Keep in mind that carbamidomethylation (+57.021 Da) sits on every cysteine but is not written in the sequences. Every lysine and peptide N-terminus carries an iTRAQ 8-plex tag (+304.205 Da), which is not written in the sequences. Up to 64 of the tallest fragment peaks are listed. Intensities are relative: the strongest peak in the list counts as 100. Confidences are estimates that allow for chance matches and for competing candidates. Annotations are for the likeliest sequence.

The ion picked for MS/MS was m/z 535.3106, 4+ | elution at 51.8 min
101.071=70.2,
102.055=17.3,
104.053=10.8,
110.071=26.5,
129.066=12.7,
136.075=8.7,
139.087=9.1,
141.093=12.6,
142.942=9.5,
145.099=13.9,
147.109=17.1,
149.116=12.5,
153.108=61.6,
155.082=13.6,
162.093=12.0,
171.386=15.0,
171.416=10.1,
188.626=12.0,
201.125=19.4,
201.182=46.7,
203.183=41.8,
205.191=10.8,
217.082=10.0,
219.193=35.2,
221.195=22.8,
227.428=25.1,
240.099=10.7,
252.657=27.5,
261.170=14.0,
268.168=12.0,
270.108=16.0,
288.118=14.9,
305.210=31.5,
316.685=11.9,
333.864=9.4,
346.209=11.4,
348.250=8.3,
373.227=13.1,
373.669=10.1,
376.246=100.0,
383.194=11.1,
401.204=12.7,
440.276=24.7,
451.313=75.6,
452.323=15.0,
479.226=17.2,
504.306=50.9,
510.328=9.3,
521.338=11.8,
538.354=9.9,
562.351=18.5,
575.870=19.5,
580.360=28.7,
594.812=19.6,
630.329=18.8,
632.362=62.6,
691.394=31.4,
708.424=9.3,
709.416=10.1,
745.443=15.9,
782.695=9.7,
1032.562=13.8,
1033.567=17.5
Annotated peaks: 101.071 is Q immonium | 102.055 is E immonium | 270.108 is int. ATD-H2O | 288.118 is int. ATD | 305.210 is whole tag | 348.250 is a1 | 376.246 is b1 | 401.204 is int. LATD | 451.313 is y1 | 504.306 is b2 | 562.351 is y2-H2O | 580.360 is y2 | 632.362 is b3 | 691.394 is y3-NH3 | 708.424 is y3 | 745.443 is b4 | 1032.562 is b7 | 1033.567 is b7 isotope
Putative peptide: AQQLATDLATLQEK
Estimated probability: 0.99
Other candidates: -
PTMs: only the fixed ones
Monoisotopic mass: 2137.2204 Da
Mass error: -3.3 ppm
Matched intensity: 44%
Backbone bonds with an ion: 8 of 13
Order not shown by the fragments: A5-D7, L8-L11

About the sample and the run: Sample: Capra hircus. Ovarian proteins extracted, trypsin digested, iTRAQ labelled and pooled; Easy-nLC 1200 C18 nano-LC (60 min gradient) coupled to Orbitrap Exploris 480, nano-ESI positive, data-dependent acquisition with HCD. Sample conditions: strain: Anhui white goat; material: ovary; itraq mix: prepubertal and pubertal ovaries. The peptides result from digestion with trypsin.